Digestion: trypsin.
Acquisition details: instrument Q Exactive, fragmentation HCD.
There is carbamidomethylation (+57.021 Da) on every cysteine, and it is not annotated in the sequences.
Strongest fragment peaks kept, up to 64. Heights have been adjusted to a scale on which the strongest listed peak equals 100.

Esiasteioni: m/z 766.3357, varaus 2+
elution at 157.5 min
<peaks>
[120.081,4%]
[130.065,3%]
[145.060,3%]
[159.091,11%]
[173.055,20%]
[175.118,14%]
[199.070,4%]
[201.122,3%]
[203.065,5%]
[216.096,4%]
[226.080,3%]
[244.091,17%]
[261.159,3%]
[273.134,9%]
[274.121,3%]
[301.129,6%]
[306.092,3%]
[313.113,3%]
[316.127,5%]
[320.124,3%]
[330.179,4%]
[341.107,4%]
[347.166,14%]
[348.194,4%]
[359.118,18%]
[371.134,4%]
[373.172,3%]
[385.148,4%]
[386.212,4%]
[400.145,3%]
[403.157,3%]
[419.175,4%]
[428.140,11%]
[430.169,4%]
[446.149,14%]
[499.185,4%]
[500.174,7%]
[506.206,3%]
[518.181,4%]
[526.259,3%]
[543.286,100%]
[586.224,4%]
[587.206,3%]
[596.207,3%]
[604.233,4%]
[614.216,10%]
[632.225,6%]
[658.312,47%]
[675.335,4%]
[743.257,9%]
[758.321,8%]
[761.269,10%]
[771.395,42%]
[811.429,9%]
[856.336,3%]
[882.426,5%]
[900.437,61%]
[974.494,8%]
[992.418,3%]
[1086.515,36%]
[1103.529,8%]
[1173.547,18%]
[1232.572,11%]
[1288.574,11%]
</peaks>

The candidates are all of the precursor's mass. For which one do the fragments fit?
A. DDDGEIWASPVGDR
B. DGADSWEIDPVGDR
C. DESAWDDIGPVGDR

Option: B; peptide: DGADSWEIDPVGDR. b and y ions matched to peaks: 3 for A, 15 for B and 3 for C.

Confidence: very strong, 99%
Fragment annotation:
- a2, 145.060
- immonium W, 159.091
- b2, 173.055
- y1, 175.118
- internal-DS, 203.065
- a3, 216.096
- b3-18, 226.080
- b3, 244.091
- internal-WE, 316.127
- b4-18, 341.107
- y3, 347.166
- b4, 359.118
- internal-SWE-18, 385.148
- internal-SWE, 403.157
- b5-18, 428.140
- b5, 446.149
- internal-DSWE, 518.181
- y5-17, 526.259
- y5, 543.286
- a6, 604.233
- b6-18, 614.216
- b6, 632.225
- y6, 658.312
- b7-18, 743.257
- b7, 761.269
- y7, 771.395
- b8-18, 856.336
- y8-18, 882.426
- y8, 900.437
- y9, 1086.515
- y10, 1173.547
- y11, 1288.574